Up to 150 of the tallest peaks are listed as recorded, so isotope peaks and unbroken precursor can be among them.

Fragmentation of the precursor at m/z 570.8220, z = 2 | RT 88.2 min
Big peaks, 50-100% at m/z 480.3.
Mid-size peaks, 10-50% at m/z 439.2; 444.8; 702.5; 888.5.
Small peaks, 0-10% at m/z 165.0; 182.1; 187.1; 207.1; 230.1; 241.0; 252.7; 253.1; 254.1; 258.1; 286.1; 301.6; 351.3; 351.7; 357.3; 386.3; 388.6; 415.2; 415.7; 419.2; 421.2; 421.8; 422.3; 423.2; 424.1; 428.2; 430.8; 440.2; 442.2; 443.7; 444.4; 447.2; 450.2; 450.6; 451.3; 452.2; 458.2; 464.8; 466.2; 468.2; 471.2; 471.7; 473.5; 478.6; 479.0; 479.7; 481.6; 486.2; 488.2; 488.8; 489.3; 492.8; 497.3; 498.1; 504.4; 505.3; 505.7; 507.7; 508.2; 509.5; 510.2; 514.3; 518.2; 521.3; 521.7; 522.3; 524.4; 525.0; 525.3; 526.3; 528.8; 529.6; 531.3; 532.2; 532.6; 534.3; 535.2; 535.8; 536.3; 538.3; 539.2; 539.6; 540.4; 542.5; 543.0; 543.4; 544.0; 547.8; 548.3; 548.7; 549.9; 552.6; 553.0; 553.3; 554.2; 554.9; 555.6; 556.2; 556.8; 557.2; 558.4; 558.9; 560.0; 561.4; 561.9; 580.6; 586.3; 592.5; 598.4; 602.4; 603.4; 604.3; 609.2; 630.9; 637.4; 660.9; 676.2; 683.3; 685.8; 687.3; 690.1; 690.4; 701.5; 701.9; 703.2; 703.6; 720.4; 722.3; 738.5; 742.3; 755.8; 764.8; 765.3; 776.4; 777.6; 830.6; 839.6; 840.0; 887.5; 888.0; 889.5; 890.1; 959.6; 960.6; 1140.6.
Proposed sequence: [TMTpro]-NIAVWAY
Assignment confidence: 99%
Theoretical neutral mass: 1139.6300 Da; Explained intensity: 25%; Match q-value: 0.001; Protein match: FAD-binding protein (KY5_6674, A0A291QJE3); Protein positions: 186-192; Neutral mass: 1139.629 Da; Cleavage: one end was not made by the enzyme; Stretches of unproven order: N1-A3, A6-Y7
Fragment matches: 702.5 -> b(4) | 888.5 -> b(5) | 439.2 -> y(3) | 253.1 -> y(2) | 561.9 -> parent-H2O++ | 603.4 -> b(3) | 889.5 -> b(5) isotope | 440.2 -> y(3) isotope | 604.3 -> b(3) isotope

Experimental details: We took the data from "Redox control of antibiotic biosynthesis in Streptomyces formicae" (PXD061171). The sample was taken from Streptomyces formicae. The sample: material: whole-cell biomass; medium: SFM agar; time: 5 days growth. Enzyme used for proteolysis: trypsin. The mass spectrometer used was Orbitrap Eclipse, with CID as the fragmentation method. MS2 resolution: low (0.5 m/z tolerance).